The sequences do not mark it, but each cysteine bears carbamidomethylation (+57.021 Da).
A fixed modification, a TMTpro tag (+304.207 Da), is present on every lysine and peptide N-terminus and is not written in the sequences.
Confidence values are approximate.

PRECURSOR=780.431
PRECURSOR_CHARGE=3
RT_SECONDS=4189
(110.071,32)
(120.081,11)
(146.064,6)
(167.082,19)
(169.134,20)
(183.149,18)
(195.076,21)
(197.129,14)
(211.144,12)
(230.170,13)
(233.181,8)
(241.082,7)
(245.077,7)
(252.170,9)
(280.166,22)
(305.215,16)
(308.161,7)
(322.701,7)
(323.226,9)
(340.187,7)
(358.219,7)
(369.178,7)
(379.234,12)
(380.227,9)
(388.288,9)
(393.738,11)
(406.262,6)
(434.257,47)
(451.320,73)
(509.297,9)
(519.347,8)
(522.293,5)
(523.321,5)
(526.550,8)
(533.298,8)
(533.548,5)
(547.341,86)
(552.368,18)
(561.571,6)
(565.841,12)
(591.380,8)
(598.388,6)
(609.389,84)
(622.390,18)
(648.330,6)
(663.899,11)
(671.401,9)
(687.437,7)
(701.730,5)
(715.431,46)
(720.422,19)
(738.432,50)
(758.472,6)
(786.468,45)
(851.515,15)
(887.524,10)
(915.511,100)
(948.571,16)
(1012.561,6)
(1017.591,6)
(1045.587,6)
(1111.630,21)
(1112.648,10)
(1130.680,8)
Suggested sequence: ELPAAEPVLS[+79.9663]PLEGTK
How sure: 0.99
PTMs: phosphorylation on S10 | Theoretical neutral mass: 2338.2682 Da | Share of listed intensity explained: 71% | Cleavages seen: 13 of 15 | From protein: Polymerase delta-interacting protein 3 (POLDIP3, Q9BY77) | Position in protein: 266-281 | Species: Homo sapiens | Observed mass: 2338.271 Da
What each peak is: b(6) (915.511), b(2) (547.341), y(3) (609.389), y(1) (451.320), y(4) (738.432), b(1) (434.257), b(4) (715.431), b(5) (786.468), b(8) (1111.630), internal PV-CO (169.134), y(4)-H2O (720.422), internal LP-CO (183.149), y(2) (552.368), cleaved tag (305.215), y(6) (948.571), y(5) (851.515), internal PV (197.129), internal LP (211.144), y(8)-H3PO4++ (565.841), y(10)-H3PO4++ (663.899), y(7)-H3PO4++ (509.297), a(2) (519.347), y(3)-H2O (591.380), y(8)-H3PO4 (1130.680), internal PAAE (369.178), a(4) (687.437), internal PLE (340.187), b(7) (1012.561), a(5) (758.472), y(7)-H3PO4 (1017.591), a(1) (406.262)

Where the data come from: Species: Homo sapiens. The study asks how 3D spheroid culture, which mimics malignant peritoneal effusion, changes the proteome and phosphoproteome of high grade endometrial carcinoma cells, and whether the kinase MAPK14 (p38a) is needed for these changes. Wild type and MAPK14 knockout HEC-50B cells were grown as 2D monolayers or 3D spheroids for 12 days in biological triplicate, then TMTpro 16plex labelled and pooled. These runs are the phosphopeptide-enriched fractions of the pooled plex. Recorded for this sample: strain: HEC-50B; material: cells; time: 12 days culture; extract: phosphopeptides (Fe-NTA enrichment); mixed conditions: wild type and MAPK14 knockout, 2D monolayer and 3D spheroid; fraction: 3. The protein sample was treated with trypsin for digestion. Instrument: Orbitrap Exploris 480; fragmentation: HCD.